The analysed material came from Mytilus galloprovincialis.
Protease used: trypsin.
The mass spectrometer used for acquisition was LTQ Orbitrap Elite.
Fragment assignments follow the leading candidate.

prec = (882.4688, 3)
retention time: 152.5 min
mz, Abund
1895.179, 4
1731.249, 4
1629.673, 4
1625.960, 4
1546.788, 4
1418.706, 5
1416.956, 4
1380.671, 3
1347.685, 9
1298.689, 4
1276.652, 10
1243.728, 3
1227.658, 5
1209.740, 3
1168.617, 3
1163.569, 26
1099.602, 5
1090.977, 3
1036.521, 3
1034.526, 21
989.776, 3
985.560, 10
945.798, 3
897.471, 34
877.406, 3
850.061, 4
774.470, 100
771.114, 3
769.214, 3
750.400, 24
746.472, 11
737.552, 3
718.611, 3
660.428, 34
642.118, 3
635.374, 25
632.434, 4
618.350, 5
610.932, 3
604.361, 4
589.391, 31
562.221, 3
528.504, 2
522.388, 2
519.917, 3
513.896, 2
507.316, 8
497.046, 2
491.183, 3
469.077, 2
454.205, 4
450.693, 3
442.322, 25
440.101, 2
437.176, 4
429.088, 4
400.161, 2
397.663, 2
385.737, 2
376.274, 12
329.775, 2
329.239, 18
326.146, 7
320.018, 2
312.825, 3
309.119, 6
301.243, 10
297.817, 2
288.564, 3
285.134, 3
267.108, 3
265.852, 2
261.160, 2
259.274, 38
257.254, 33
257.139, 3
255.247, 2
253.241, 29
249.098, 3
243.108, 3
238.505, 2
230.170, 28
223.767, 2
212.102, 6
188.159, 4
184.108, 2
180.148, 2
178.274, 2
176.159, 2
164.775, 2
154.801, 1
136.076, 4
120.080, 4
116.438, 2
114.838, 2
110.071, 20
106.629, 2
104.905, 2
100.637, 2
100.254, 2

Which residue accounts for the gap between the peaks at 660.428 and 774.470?
The two peaks differ by 114.042; this matches asparagine (N), residue mass 114.043.

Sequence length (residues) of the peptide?
A total of 19 residues.

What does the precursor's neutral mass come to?
Take the m/z, subtract 1.00728, multiply what remains by 3, and you get 2644.385 Da.

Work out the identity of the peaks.
- 774.470: b5
- 897.471: y5
- 660.428: b4
- 589.391: b3
- 230.170: whole tag
- 1163.569: y7
- 635.374: y3
- 442.322: b2
- 750.400: y4
- 1034.526: y6
- 110.071: imm(H)
- 329.239: b1
- 376.274: y1
- 746.472: a5
- 1276.652: y8
- 301.243: a1
- 985.560: b7
- 1347.685: y9
- 507.316: y2
- 326.146: int NPN
- 212.102: int NP
- 1099.602: b8
- 618.350: y3-NH3
- 1227.658: b9
- 454.205: int PNNQ
- 632.434: a4
- 1546.788: y11
- 120.080: imm(F)
- 1298.689: b10
- 257.139: int HF-CO
- 267.108: int EH
- 249.098: int EH-H2O
- 285.134: int HF
- 243.108: int NQ
- 400.161: int HFD
- 261.160: int LF
- 184.108: int NP-CO

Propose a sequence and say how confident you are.
(+229.16)-VLFANPNNQAAIEHFDQMK(+229.16)
Confidence: very strong

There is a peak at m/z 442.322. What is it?
m/z 442.322 represents b2, namely the first 2 residues (VL), charge 1+.

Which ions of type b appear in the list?
b1, b2, b3, b4, b5, b7, b8, b9 and b10.

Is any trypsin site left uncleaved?
No missed sites.

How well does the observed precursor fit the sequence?
The theoretical m/z is 882.4685, which gives an error of +0.3 ppm.